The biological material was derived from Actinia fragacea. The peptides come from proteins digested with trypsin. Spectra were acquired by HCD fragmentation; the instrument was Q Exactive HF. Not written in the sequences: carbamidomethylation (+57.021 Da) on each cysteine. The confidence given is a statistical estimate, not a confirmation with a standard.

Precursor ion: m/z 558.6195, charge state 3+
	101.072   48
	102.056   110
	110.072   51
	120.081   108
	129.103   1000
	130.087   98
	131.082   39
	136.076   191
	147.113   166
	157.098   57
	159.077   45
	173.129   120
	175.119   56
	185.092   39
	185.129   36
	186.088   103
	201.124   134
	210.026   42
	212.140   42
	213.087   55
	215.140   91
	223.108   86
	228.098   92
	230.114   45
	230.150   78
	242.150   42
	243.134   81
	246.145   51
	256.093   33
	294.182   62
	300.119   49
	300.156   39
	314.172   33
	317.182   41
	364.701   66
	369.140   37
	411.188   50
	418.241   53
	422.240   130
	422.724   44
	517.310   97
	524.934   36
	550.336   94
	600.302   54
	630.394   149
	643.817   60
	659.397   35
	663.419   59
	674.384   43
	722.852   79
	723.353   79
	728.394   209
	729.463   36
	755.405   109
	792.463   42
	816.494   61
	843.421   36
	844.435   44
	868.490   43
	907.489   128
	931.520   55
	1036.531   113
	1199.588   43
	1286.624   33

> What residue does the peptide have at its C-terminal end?
Lysine (K).

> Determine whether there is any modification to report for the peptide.
No reportable modification.

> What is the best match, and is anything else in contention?
TKGTSYEDELKGAFK 99%

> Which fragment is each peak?
y1 (147.113) | y2 (294.182) | y4 (422.240) | y5 (550.336) | y6 (663.419) | y7 (792.463) | y8 (907.489) | y9 (1036.531) | y10 (1199.588) | y10 2+ (600.302) | y11 (1286.624) | y11 2+ (643.817) | y13 2+ (722.852) | y14 3+ (524.934) | b2 (230.150) | y1-H2O (129.103) | y1-NH3 (130.087) | b2-H2O (212.140) | E immonium (102.056) | F immonium (120.081) | Y immonium (136.076) | y13 2+ iso1 (723.353)